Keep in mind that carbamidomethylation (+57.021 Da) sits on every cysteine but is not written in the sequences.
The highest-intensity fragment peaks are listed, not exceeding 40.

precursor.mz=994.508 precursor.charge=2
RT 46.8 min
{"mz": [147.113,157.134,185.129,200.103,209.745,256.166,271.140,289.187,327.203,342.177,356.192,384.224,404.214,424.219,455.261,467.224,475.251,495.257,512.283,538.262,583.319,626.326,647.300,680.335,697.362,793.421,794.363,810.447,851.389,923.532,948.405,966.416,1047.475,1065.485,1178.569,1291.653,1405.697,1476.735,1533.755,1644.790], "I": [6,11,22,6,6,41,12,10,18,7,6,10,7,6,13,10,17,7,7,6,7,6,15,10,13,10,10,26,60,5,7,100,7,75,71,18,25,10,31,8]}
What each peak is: y1 (147.113), a2 (157.134), b2 (185.129), int(AQ) (200.103), b3 (256.166), int(AAQ) (271.140), y3 (289.187), b4 (327.203), int(GANI) (356.192), int(LAAQ) (384.224), y4 (404.214), b5 (455.261), y5 (475.251), b6-NH3 (495.257), b6 (512.283), b7 (583.319), y7 (647.300), b8-NH3 (680.335), b8 (697.362), b9-NH3 (793.421), y8 (794.363), b9 (810.447), y9 (851.389), b10 (923.532), y10-H2O (948.405), y10 (966.416), y11-H2O (1047.475), y11 (1065.485), y12 (1178.569), y13 (1291.653), y14 (1405.697), y15 (1476.735), y16 (1533.755), y17-NH3 (1644.790)
Matches: {"ALAAQGANIIVN(+0.98)GFGDADAAK": 0.99}
Modified residues: deamidation on N12; Calculated mass: 1987.0011 Da; Explained intensity: 95%; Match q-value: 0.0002; From protein: D-beta-hydroxybutyrate dehydrogenase (hbdH1, Q9X6U2); Location: 23-43; Residues whose order the peaks leave open: A1-L2, G15-D16

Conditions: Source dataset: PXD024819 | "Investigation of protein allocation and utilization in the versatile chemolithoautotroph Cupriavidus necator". Material from Cupriavidus necator H16 was analysed. Sample details: strain: H16 (DSM 428); genome: GCA_000009285.2; material: whole cells; setting: chemostat steady state; medium: minimal medium, ammonium limitation (fructose carbon source); dilution rate: 0.20 per hour. Cleavage enzyme: trypsin. Instrument: Q Exactive HF, HCD.